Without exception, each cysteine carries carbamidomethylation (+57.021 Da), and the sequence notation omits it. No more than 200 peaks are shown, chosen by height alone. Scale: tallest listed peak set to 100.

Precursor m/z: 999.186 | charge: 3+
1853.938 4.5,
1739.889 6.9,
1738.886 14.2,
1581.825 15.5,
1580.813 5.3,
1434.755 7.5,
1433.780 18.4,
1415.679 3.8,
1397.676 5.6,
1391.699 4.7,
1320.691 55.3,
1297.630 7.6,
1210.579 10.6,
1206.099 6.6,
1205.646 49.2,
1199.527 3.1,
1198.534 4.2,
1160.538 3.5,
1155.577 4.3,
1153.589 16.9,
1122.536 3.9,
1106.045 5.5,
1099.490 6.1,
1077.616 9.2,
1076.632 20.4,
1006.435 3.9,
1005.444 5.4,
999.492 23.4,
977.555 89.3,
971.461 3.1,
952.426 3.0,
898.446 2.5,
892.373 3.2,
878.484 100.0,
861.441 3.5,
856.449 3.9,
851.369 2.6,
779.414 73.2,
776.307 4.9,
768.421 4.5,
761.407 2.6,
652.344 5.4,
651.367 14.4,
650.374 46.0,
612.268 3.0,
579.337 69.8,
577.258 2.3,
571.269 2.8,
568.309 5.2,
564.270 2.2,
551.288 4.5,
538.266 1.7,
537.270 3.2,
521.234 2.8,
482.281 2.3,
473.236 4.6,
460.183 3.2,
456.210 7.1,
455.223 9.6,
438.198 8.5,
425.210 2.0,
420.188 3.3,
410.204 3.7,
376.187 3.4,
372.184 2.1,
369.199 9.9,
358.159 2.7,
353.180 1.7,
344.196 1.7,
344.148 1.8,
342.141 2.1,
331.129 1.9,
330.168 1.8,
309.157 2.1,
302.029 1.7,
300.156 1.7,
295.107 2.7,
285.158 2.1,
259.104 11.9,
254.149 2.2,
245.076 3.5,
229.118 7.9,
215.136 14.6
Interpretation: TISNGLTVELNDGTFLDEVVVEAPLGHR
Estimated probability: 0.99
Mods: none
Theoretical neutral mass: 2994.5298 Da
Bond coverage: 16 of 27
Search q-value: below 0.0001
Protein match: 2-methylcitrate dehydratase (SMACR_01359, A0A8S8ZW27)
Taxon: Sordaria macrospora
Measured neutral mass: 2994.536 Da
Peaks accounted for:
  878.484 y8
  977.555 y9
  779.414 y7
  579.337 y5
  1320.691 y12
  1205.646 y11
  650.374 y6
  1076.632 y10
  1433.780 y13
  215.136 b2
  1738.886 y16
  259.104 internal-SNG
  369.199 y3
  455.223 b5-H2O
  229.118 internal-VE
  1297.630 b13-NH3
  456.210 b5-NH3
  1739.889 y16 M+1
  1397.676 b14-H2O
  652.344 y12-NH3 2+
  1580.813 y14
  568.309 b6-H2O
  473.236 b5
  768.421 b8-H2O
  1853.938 y17
  1415.679 b14
  245.076 internal-DE
  861.441 y8-NH3
  376.187 internal-FLD
  358.159 internal-LDE
  761.407 y7-H2O
  898.446 b9-NH3
  482.281 y4
  330.168 internal-TVE
  300.156 internal-VEA

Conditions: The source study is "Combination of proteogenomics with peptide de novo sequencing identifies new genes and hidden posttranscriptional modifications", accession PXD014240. The analysed material came from Sordaria macrospora. Sample details: strain: R19027 (wild type); genotype: wild type; genome: PRJNA391581; material: mycelium; time: 7 days; medium: BMM liquid medium; method: trypsin digestion, pH 8. Digestion enzyme: trypsin.